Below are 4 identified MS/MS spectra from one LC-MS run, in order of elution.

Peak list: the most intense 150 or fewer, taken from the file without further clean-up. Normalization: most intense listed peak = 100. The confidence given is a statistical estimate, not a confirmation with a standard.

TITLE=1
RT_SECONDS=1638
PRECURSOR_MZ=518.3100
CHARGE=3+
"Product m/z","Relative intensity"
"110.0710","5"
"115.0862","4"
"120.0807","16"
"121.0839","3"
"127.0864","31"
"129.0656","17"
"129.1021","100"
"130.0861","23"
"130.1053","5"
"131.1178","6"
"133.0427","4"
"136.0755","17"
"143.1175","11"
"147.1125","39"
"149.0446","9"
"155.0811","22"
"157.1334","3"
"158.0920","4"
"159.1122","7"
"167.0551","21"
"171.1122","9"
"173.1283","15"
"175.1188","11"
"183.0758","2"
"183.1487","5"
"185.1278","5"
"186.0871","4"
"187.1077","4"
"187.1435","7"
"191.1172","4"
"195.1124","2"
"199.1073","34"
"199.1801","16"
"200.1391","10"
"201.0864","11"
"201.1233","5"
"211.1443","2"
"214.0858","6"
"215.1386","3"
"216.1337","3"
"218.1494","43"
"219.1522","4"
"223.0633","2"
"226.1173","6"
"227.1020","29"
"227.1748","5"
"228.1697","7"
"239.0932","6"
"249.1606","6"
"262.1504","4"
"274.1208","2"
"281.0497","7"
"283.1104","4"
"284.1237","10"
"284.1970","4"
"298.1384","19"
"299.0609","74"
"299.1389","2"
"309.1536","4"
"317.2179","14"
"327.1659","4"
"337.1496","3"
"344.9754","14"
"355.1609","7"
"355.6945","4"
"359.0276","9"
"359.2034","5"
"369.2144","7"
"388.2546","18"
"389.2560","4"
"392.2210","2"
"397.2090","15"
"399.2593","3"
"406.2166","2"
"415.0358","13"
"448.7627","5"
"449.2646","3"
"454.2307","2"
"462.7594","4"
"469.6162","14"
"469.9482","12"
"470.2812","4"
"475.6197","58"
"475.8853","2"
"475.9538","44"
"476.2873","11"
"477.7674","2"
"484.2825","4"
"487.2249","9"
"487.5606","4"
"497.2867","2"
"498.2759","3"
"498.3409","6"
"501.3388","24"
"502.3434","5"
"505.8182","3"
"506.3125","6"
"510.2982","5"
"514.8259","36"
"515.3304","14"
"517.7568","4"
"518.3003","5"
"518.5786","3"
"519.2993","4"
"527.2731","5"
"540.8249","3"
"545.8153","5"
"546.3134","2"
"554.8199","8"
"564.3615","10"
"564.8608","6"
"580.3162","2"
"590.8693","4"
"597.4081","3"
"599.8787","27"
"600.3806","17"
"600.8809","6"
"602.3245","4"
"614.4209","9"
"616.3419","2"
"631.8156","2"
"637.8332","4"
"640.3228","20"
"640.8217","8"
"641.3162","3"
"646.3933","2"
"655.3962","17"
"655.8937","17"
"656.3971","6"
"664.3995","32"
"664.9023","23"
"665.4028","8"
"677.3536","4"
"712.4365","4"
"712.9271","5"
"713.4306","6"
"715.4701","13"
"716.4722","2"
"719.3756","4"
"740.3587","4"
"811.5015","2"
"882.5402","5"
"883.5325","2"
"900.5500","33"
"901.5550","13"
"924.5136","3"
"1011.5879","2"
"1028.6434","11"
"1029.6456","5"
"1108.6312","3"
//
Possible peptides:
#1 AGPEAVKGQTLLAVAK, 90%
Elemental formula: C69H121N19O21
Cleavages seen: 14 of 15
Source protein: Leucine-rich alpha-2-glycoprotein (LRG1, P02750)
Protein positions: 330-345
Neutral mass: 1551.908 Da
Peak identities:
129.10 y1-H2O
475.62 y14+++
475.95 y14+++ isotope
218.15 y2
147.11 y1
514.83 y10++
900.55 y9
664.40 y13++
599.88 y12++
501.34 y5
664.90 y13++ isotope
130.09 y1-NH3
298.14 PEA internal
388.25 y4
655.40 y13-H2O++
600.38 y12++ isotope
655.89 y13-H2O++ isotope
129.07 b2
397.21 PEAV internal
515.33 y10++ isotope
317.22 y3
715.47 y7
901.56 y9 isotope
476.29 y14+++ 2nd isotope
1028.64 y10
284.12 GPE internal
564.36 y11++
200.14 y2-H2O
614.42 y6
665.40 y13++ 2nd isotope
159.11 y3++
355.16 b4
713.43 y14++ isotope
506.31 y10-NH3++
226.12 b3
564.86 y11++ isotope
656.40 y13-H2O++ 2nd isotope
600.88 y12++ 2nd isotope
201.12 y2-NH3
502.34 y5 isotope
882.54 y9-H2O
1029.65 y10 isotope
130.11 y1-H2O isotope
712.93 y14++
590.87 y12-H2O++
284.20 LAV internal
389.26 y4 isotope
219.15 y2 isotope
327.17 a4
355.69 b8++
505.82 y10-H2O++
399.26 TLLA internal
337.15 b4-H2O
716.47 y7 isotope
299.14 PEA internal isotope

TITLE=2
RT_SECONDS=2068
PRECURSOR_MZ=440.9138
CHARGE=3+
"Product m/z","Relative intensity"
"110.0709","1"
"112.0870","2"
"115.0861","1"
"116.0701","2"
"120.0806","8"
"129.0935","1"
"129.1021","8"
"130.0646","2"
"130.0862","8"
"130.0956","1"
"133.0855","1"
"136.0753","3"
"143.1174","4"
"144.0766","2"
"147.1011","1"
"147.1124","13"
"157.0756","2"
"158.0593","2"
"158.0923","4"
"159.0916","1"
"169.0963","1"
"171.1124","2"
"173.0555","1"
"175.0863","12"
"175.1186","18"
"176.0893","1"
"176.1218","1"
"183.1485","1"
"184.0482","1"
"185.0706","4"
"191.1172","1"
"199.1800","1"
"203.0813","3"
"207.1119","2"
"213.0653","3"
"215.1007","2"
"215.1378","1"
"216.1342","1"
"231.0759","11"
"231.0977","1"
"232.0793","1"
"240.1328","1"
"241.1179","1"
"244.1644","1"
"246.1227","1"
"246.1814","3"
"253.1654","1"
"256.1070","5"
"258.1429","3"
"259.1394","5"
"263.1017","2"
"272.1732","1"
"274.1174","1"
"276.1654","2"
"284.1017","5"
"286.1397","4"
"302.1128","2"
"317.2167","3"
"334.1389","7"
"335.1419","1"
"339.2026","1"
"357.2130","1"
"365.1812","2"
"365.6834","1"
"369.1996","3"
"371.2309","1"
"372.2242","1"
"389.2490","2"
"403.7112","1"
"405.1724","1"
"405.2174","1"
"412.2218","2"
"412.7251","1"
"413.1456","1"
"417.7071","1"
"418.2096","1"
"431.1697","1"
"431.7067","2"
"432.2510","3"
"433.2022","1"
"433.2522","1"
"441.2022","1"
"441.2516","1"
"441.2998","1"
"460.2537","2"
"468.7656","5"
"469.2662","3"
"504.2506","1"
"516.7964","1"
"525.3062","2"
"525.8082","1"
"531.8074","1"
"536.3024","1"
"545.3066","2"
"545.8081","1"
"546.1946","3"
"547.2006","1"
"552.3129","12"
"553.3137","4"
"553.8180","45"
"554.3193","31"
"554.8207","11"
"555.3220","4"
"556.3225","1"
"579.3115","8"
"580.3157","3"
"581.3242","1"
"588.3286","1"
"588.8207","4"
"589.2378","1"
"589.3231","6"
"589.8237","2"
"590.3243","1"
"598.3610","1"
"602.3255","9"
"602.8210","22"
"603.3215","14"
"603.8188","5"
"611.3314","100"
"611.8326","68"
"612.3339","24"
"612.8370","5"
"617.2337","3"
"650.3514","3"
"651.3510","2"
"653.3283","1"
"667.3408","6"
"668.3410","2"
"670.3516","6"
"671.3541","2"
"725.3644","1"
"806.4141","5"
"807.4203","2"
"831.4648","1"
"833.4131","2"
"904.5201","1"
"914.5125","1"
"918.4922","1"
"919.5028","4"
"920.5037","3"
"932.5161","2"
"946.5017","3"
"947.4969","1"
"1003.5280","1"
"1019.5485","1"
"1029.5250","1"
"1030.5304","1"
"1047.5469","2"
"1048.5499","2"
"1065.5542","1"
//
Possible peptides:
#1 VN[Deamidated]GLLRDYLTR, 99%
Elemental formula: C58H97N17O18
Cleavages seen: 10 of 10
Source protein: Cartilage intermediate layer protein 2 (CILP2, Q8IUL8)
Protein positions: 1023-1033
Neutral mass: 1319.720 Da
Peak identities:
611.33 y10++
611.83 y10++ isotope
553.82 y9++
554.32 y9++ isotope
612.33 y10++ 2nd isotope
602.82 y10-NH3++
175.12 y1
603.32 y10-NH3++ isotope
552.31 y4
554.82 y9++ 2nd isotope
602.33 y10-H2O++
667.34 y5
806.41 y6-NH3
612.84 y10++ 3rd isotope
603.82 y10-NH3++ 2nd isotope
468.77 y7++
259.14 y2-NH3
555.32 y9++ 3rd isotope
919.50 y7-NH3
553.31 y4 isotope
143.12 GL-CO internal
286.14 N[Deamidated]GL internal
158.09 y1-NH3
469.27 y7++ isotope
920.50 y7-NH3 isotope
136.08 immonium Y
215.10 b2
112.09 immonium R-NH3
807.42 y6-NH3 isotope
525.31 y8++
389.25 y3
668.34 y5 isotope
276.17 y2
171.11 GL internal
460.25 y7-NH3++
412.22 y6++
545.31 y9-NH3++
525.81 y8++ isotope
215.14 LT internal
545.81 y9-NH3++ isotope
403.71 y6-NH3++
176.12 y1 isotope
372.22 y3-NH3
412.73 y6++ isotope
173.06 N[Deamidated]G internal
516.80 y8-NH3++

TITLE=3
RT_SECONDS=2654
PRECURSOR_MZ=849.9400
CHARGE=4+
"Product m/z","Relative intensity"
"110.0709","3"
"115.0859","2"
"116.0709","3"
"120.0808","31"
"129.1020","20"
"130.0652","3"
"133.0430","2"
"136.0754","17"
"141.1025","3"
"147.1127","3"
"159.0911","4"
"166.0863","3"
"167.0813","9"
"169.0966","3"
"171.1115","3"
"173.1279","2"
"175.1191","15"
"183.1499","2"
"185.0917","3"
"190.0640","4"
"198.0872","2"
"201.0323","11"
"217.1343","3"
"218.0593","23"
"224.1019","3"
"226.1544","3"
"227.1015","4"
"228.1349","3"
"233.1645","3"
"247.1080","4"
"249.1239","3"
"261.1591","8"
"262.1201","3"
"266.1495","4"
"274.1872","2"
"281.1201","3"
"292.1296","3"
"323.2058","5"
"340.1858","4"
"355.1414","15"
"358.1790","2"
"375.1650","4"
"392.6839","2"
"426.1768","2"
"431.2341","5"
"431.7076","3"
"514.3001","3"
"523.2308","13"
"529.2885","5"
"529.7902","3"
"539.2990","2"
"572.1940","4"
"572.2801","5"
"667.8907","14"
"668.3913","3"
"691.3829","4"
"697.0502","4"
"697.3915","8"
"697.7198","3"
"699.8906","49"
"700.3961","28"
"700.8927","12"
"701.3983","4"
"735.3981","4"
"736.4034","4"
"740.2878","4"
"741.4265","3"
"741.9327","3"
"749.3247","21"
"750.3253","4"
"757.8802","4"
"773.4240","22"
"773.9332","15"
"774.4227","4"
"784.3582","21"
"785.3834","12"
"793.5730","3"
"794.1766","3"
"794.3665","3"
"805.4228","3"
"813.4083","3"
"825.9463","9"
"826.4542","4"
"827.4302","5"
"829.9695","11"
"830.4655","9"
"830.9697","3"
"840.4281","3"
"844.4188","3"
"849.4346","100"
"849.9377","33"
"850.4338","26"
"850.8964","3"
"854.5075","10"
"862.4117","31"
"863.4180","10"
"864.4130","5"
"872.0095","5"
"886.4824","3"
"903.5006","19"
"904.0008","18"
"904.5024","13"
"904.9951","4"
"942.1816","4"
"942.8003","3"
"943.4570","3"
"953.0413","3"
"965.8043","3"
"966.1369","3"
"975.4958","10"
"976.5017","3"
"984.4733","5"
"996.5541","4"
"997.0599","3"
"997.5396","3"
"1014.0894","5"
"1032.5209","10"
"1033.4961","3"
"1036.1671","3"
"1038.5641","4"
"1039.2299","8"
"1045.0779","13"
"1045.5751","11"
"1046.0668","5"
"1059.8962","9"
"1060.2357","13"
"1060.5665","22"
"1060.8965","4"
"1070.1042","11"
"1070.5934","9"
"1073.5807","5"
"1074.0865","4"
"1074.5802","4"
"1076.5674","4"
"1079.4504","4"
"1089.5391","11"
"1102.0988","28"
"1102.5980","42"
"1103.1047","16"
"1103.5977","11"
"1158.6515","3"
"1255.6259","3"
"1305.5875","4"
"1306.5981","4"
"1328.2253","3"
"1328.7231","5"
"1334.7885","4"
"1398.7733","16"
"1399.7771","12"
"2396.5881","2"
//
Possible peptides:
#1 C[Carbamidomethyl]PRC[Carbamidomethyl]PAPELLGGPSVFLFPPKPKDTLM[Oxidation]ISR, 90%
Elemental formula: C153H246N40O41S3
Cleavages seen: 13 of 29
Source protein: Immunoglobulin heavy constant gamma 3 (IGHG3, P01860)
Protein positions: 156-185
Neutral mass: 3395.731 Da
Peak identities:
699.89 y12++
1102.60 y20++ isotope
120.08 immonium F
700.40 y12++ isotope
1102.10 y20++
773.42 y13++
903.50 y15++
904.00 y15++ isotope
1398.77 y12
1103.10 y20++ 2nd isotope
175.12 y1
667.89 y12-CH4SO++
904.50 y15++ 2nd isotope
1045.08 y18++
700.89 y12++ 2nd isotope
1399.78 y12 isotope
1045.58 y18++ isotope
829.97 y14++
1070.10 y20-CH4SO++
1103.60 y20++ 3rd isotope
830.47 y14++ isotope
1073.58 y19++
323.21 PPK internal
1328.72 y24++ isotope
266.15 PAP internal
1074.58 y19++ 2nd isotope
701.40 y12++ 3rd isotope
1076.57 y9
697.05 y18+++
340.19 PEL internal
996.55 y17++
691.38 y12-NH3++
1074.09 y19++ isotope
997.06 y17++ isotope
1158.65 y21++
1328.23 y24++
953.04 y16++
830.97 y14++ 2nd isotope
228.13 LGG internal
741.93 y13-CH4SO++ isotope
668.39 y12-CH4SO++ isotope
741.43 y13-CH4SO++
133.04 a1
426.18 C[Carbamidomethyl]PAP internal

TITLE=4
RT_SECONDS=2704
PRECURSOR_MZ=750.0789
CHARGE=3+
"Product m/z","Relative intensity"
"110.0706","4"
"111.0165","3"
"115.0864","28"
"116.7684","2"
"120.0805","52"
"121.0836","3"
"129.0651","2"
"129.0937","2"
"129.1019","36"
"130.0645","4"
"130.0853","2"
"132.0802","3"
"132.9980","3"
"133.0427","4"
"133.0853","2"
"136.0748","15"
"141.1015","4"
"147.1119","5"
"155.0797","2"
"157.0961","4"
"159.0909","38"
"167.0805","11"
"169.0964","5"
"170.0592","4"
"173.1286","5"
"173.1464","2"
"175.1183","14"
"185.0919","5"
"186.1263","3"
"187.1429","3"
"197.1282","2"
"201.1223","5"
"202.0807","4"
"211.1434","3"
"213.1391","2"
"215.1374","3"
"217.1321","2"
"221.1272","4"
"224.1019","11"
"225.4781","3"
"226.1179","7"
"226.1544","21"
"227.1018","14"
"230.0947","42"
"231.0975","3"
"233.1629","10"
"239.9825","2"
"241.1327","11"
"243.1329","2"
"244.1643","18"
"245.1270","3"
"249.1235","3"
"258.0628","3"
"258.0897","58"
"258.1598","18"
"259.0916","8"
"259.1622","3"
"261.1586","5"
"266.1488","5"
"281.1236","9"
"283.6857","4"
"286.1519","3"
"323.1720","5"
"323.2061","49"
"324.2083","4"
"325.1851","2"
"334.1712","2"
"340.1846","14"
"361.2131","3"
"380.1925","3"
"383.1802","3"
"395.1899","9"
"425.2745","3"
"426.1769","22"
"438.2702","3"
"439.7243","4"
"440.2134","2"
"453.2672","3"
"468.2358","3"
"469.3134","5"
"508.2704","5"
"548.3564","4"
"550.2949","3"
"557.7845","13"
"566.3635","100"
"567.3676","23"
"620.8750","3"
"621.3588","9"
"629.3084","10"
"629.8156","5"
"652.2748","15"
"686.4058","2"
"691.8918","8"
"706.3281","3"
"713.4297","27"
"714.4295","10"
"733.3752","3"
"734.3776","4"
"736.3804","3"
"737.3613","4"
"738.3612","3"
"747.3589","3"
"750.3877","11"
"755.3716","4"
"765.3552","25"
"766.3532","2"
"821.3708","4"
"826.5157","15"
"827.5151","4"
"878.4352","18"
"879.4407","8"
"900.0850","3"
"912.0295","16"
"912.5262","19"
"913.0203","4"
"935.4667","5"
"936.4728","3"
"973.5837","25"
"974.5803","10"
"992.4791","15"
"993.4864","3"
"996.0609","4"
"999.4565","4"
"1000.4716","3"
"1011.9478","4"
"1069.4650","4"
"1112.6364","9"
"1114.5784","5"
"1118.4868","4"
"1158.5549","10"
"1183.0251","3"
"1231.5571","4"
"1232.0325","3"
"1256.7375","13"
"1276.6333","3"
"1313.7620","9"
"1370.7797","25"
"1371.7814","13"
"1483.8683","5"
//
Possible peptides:
#1 PC[Carbamidomethyl]PAPELLGGPSVFLFPPKPK, 99%
Elemental formula: C108H166N24O26S
Cleavages seen: 14 of 20
Neutral mass: 2247.215 Da
Peak identities:
566.36 y5
258.09 b2
120.08 immonium F
323.21 PPK internal
230.09 a2
129.10 y1-H2O
713.43 y6
765.36 b7
1370.78 y13
973.58 y8
567.37 y5 isotope
426.18 b4
226.15 y2-H2O
912.53 y17++ isotope
244.16 y2
878.44 b8
912.03 y17++
652.27 b6
992.48 b10
826.52 y7
340.18 PEL internal
227.10 PE internal
1256.74 y11
1371.78 y13 isotope
167.08 PS-H2O internal
974.58 y8 isotope
714.43 y6 isotope
1158.55 b12-H2O
233.16 FL-CO internal
1313.76 y12
395.19 PAPE internal
621.36 PAPELL internal
259.09 b2 isotope
879.44 b8 isotope
266.15 PAP internal
185.09 PS internal
1483.87 y14
935.47 b9
169.10 PA internal
147.11 y1
469.31 y4
261.16 FL internal
133.04 immonium C(cam)
141.10 PA-CO internal
324.21 PPK internal isotope
157.10 PS-CO internal
996.06 y19++
827.52 y7 isotope
737.36 a7
913.02 y17++ 2nd isotope
283.69 y5++
121.08 immonium F isotope
231.10 a2 isotope
936.47 b9 isotope
993.49 b10 isotope
738.36 a7 isotope
453.27 PELL internal
245.13 FP internal
747.36 b7-H2O
215.14 EL-CO internal
243.13 EL internal
766.35 b7 isotope
217.13 FP-CO internal
155.08 GP internal
325.19 LGGP internal
130.09 y1-NH3

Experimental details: The sample comes from Homo sapiens. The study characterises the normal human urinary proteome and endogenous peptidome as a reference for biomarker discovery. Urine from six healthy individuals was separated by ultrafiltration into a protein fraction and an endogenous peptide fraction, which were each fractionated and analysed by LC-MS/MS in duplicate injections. Sample details: material: urine; clinical group: healthy; extract: protein fraction (ultrafiltration retentate, digested); fraction: fraction 6; method: LC-MS/MS, Q Exactive. Fragmentation | HCD.